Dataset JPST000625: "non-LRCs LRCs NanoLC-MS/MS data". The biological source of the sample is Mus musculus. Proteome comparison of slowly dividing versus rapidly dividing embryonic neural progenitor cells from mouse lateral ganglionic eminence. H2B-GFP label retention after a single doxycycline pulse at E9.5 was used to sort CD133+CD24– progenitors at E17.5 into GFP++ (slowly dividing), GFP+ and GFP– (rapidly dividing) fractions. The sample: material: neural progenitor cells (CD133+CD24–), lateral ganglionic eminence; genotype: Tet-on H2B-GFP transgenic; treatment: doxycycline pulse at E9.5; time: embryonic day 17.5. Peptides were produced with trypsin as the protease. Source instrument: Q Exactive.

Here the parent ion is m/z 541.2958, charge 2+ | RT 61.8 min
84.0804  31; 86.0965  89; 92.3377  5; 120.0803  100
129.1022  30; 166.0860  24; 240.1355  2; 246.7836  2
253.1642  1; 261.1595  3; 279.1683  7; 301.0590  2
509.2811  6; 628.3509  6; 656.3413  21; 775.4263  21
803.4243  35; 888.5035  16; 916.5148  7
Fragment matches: y1 +F at 166.0860, y2 +I at 279.1683, b6 at 656.3413, b7 +F at 803.4243, b8 +I at 916.5148, y2-H2O at 261.1595, a7 at 775.4263, a8 at 888.5035, imm(L/I) at 86.0965, imm(F) at 120.0803
Best candidate: NPPLPHFIF (prob. 90%)
Calculated mass: 1080.5757 Da
Explained intensity: 79%
Bond coverage: 3 of 8
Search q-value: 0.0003
Source protein: NACHT (Nlrp2, Q4PLS0)
Organism: Mus musculus
Precursor neutral mass: 1080.577 Da
Stretches of unproven order: N1-H6